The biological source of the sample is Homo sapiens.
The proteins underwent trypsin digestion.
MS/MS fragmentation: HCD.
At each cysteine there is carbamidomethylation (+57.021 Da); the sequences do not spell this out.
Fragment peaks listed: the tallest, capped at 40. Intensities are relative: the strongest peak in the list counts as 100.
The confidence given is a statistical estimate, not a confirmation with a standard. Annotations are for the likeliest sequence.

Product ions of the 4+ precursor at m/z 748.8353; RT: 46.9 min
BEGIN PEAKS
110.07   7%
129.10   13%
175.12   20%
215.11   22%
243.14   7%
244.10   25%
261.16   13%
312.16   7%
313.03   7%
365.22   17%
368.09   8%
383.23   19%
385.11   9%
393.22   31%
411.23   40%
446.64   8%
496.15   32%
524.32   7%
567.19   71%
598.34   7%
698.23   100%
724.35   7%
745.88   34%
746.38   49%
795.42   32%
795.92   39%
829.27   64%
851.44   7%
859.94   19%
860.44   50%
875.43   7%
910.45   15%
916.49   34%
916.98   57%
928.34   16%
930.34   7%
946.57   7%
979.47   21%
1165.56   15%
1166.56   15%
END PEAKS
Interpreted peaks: 261.16 (y2 +NK); 598.34 (y5 +SHL); 979.47 (y8 +HDE); 1165.56 (y9 +W); 110.07 (H immonium); 1166.56 (y9 iso1)
Proposed sequence: ACHQAMMVDQAN(+0.98)GIEAVWHDESHLNK - 20%; ACHQAMMVDQANGIEAVWHDESHLNK as its M+1 isotope - 15%; ACHQ(+0.98)AMMVDQANGIEAVWHDESHLNK - 10%; ACHQAMMVDQ(+0.98)ANGIEAVWHDESHLNK - 10%
Observed mass: 2991.312 Da